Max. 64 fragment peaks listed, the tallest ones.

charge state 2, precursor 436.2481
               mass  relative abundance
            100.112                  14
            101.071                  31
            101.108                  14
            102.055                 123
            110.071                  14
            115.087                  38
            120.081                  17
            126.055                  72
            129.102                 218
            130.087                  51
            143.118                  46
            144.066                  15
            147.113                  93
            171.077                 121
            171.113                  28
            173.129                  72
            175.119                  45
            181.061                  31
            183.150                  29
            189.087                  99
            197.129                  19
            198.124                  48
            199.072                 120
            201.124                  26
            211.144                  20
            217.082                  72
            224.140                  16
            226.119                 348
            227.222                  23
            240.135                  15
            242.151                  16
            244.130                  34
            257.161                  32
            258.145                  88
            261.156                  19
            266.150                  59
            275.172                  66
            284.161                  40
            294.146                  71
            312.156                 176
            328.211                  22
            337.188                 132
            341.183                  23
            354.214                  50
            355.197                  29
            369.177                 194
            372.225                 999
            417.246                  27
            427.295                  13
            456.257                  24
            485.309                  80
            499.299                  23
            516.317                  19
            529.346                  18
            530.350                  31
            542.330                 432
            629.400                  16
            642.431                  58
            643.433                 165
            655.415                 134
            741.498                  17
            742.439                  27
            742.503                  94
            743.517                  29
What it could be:
  ESLGLPQK (very high)
Modifications: none | Formula: C38H66N10O13 | Theoretical neutral mass: 870.4811 Da | Error: +0.6 ppm | Order not shown by the fragments: E1-S2
Assigned peaks: immonium Q = 101.071, immonium K = 101.108, a1 = 102.055, y1-H2O = 129.102, y1-NH3 = 130.087, internal LG-CO = 143.118, y1 = 147.113, internal LG = 171.113, internal SL-CO = 173.129, internal LP-CO = 183.150, a2 = 189.087, internal PQ-CO = 198.124, b2-H2O = 199.072, internal SL = 201.124, internal LP = 211.144, b2 = 217.082, internal PQ = 226.119, y2-H2O = 257.161, y2-NH3 = 258.145, y2 = 275.172, b3-H2O = 312.156, y6++ = 328.211, y3-H2O = 354.214, y3-NH3 = 355.197, b4-H2O = 369.177, y3 = 372.225, y4 = 485.309, y5 = 542.330, y6 = 655.415

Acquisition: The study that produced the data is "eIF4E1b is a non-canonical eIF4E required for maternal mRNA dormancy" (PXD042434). Sample organism: Danio rerio. Proteins were digested with trypsin. MS/MS fragmentation: HCD.